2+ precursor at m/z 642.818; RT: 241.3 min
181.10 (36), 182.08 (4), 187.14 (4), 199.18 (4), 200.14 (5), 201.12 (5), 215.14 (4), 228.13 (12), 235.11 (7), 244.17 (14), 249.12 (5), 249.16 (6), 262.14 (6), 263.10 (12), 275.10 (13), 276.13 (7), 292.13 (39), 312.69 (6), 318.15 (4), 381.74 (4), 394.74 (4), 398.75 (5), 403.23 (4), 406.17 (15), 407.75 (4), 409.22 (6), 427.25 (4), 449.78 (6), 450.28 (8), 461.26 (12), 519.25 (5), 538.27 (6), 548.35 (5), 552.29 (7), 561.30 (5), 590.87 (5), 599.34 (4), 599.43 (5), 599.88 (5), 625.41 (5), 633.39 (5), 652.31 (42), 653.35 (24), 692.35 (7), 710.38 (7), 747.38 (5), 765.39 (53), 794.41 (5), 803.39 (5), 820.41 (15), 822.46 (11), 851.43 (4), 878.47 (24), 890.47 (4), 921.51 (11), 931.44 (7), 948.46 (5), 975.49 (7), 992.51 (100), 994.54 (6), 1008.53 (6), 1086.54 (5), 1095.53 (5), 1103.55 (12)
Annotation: {"internal NL-CO": 200.14, "internal NL": 228.13, "internal FS": 235.11, "b2-NH3": 275.10, "b2": 292.13, "y5-NH3²⁺": 318.15, "b3": 406.17, "y3": 409.22, "b4": 519.25, "y4": 538.27, "y9-NH3²⁺": 552.29, "y5": 652.31, "y6-H2O": 747.38, "y6": 765.39, "y7": 878.47, "y8-NH3": 975.49, "y8": 992.51, "y9-NH3": 1103.55}
Best candidate: YQNLLNEFSR isolated at M+1
Conf.: strong, 90%
Molecular formula: C57H86N16O18
Calculated mass: 1282.6306 Da
Protein's organism: Homo sapiens
Neutral mass: 1283.621 Da (M+1 peak)
Order taken from the database: Y1-Q2, F8-R10

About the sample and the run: The sample derives from Homo sapiens. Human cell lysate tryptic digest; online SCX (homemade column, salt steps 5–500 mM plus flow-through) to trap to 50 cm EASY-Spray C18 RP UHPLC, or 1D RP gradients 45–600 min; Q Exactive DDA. Digestion enzyme: trypsin. The fragmentation method was HCD.